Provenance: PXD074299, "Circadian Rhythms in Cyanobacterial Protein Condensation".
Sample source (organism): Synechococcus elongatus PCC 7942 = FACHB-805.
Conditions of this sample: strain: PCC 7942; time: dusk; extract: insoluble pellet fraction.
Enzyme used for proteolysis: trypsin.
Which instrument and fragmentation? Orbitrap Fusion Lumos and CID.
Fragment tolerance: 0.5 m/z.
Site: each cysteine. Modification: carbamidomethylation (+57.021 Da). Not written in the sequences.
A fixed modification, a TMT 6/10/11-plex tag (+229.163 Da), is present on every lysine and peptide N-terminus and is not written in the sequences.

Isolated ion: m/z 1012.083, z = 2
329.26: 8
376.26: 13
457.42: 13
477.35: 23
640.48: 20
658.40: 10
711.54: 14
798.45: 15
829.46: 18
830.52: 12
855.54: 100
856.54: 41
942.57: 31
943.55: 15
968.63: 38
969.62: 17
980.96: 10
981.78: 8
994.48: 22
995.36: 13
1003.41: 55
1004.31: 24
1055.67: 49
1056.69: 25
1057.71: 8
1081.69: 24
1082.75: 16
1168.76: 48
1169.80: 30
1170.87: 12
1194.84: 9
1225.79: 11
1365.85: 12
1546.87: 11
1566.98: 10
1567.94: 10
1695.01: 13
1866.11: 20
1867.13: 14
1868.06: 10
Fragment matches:
329.26  b1
376.26  y1
457.42  b2
477.35  y2
640.48  y3
658.40  b4
711.54  y4
798.45  y5
829.46  b6
830.52  b6 isotope
855.54  y6
856.54  y6 isotope
942.57  b7
943.55  b7 isotope
968.63  y7
969.62  y7 isotope
1003.41  precursor-H2O 2+
1055.67  b8
1056.69  b8 isotope
1081.69  y8
1082.75  y8 isotope
1168.76  b9
1169.80  b9 isotope
1194.84  y9
1225.79  b10
1365.85  y11
1546.87  b13
1566.98  y13
1567.94  y13 isotope
1695.01  y14
Assignment: VQSNGNLLIGSAYTK, high, 99%
PTMs: only the fixed ones
Matched intensity: 83%
Bond coverage: 12 of 14
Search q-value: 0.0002
Protein: Transcriptional regulator AbrB (Synpcc7942_1969, Q31LS0)
Residues: 78-92
Protein's organism: Synechococcus elongatus
Stretches of unproven order: S3-N4, G5-N6